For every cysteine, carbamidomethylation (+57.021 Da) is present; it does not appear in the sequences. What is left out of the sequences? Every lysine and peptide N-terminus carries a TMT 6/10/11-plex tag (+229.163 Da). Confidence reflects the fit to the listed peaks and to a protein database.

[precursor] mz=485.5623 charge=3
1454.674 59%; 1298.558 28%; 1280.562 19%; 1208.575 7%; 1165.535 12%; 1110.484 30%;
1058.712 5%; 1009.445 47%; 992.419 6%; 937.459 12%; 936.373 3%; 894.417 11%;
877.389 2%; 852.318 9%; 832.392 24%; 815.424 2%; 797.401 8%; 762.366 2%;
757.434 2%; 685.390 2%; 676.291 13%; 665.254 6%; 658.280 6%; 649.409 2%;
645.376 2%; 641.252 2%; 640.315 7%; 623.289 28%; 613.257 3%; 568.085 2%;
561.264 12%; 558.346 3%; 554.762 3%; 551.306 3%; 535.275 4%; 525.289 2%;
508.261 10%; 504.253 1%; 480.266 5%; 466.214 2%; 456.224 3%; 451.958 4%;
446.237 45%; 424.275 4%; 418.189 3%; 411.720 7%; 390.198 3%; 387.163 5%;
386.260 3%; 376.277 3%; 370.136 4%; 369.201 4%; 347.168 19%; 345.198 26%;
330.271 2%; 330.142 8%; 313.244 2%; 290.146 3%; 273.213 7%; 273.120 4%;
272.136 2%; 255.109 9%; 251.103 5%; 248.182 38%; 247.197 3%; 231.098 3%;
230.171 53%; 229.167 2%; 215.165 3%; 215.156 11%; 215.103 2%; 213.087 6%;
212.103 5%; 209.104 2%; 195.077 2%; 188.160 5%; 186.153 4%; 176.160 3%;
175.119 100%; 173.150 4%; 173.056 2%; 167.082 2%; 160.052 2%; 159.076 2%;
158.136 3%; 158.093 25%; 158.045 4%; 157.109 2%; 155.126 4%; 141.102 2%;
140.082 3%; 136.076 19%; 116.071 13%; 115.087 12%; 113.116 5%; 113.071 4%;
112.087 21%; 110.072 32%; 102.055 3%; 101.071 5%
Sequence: DYDRDDVGDR [0.99]
Mods: only the fixed ones
Precursor mass error: +1.0 ppm
Intensity explained: 63%
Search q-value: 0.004
Measured neutral mass: 1453.665 Da
Cleavage: one end was not made by the enzyme
Residues whose order the peaks leave open: none
Matched peaks:
* 175.12 = y1
* 290.15 = y2
* 347.17 = y3
* 446.24 = y4
* 561.26 = y5
* 676.29 = y6
* 832.39 = y7
* 1110.48 = y9
* 345.20 = b1
* 508.26 = b2
* 623.29 = b3
* 390.20 = b4++
* 894.42 = b5
* 1009.45 = b6
* 554.76 = b7++
* 1165.54 = b8
* 1280.56 = b9
* 157.11 = y1-H2O
* 158.09 = y1-NH3
* 272.14 = y2-H2O
* 273.12 = y2-NH3
* 330.14 = y3-NH3
* 658.28 = y6-H2O
* 762.37 = b4-NH3
* 877.39 = b5-NH3
* 992.42 = b6-NH3
* 480.27 = a2
* 1454.67 = precursor
* 173.06 = internal GD
* 215.10 = internal DV
* 387.16 = internal DRD
* 112.09 = imm(R-NH3)
* 136.08 = imm(Y)
* 230.17 = intact tag

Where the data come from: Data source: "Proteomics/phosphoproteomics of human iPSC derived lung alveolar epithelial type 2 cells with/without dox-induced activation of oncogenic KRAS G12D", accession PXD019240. Species sampled: Homo sapiens. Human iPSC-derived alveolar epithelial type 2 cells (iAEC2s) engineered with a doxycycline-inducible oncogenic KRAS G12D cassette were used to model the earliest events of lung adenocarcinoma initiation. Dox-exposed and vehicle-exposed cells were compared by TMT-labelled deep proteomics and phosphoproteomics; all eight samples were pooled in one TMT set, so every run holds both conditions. Sample details: strain: iPSC line with NKX2-1 GFP and SFTPC tdTomato reporters; material: iPSC-derived alveolar epithelial type 2 cells; genotype: doxycycline-inducible KRAS G12D in AAVS1; extract: whole proteome; tmt mix: doxycycline vs vehicle. Cleavage enzyme: trypsin. MS instrument: Q Exactive HF-X. These are deconvoluted peaks, so an ion of higher charge, the precursor included, can appear at its 1+ m/z.